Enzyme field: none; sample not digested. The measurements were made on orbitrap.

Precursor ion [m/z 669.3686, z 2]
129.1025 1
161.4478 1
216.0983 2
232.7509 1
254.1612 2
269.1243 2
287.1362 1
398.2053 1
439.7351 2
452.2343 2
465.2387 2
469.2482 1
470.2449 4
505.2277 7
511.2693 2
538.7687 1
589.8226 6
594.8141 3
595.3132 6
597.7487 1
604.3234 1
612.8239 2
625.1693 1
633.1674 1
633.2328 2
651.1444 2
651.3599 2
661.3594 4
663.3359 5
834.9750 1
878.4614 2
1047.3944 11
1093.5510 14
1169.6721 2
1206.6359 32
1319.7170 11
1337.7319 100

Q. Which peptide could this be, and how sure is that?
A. RPSQGHSKSQLL
P(correct): 0.99
Alternatives: -

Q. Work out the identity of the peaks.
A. b2 = 254.1612 | b8(2+) = 439.7351 | b4 = 469.2482 | b10-NH3(2+) = 538.7687 | b11-H2O(2+) = 594.8141 | b11-NH3(2+) = 595.3132 | b6 = 663.3359 | b8 = 878.4614 | b10 = 1093.5510 | b11 = 1206.6359 | parent = 1337.7319

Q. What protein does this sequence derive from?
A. YLP motif-containing protein 1 (YLPM1, P49750), residues 234 to 245.